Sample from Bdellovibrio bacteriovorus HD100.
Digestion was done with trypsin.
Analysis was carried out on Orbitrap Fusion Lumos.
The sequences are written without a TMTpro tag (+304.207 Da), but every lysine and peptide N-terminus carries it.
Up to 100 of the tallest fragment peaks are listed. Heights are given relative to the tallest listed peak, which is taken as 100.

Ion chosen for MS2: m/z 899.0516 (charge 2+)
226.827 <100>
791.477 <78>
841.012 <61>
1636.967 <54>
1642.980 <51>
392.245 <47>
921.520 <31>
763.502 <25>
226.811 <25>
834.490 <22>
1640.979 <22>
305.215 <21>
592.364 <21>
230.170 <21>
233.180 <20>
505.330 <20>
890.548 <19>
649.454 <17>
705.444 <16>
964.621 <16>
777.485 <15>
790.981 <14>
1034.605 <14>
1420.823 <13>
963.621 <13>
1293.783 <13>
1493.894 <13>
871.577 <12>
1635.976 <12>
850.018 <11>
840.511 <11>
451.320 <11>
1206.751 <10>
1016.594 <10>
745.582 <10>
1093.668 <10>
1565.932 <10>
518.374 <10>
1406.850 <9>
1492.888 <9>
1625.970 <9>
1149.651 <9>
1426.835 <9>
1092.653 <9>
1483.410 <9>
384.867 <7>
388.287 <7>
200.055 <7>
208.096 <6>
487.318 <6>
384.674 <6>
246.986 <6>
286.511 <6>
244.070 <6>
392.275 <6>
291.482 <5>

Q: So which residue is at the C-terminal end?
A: Valine, V.

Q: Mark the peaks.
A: 649.454: y3 +KVV; 763.502: y4 +N; 963.621: y6 +SI; 1092.653: y7 +E; 392.245: b1 +S; 505.330: b2 +I; 592.364: b3 +S; 705.444: b4 +L; 834.490: b5 +E; 921.520: b6 +S; 1034.605: b7 +I; 790.981: b9^2 +NK; 840.511: b10^2 +V; 487.318: b2-H2O; 1016.594: b7-H2O; 890.548: prec-NH3^2; 305.215: whole tag

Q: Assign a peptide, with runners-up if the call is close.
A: SISLESINKVV
Match probability: 99%
Could also be: none found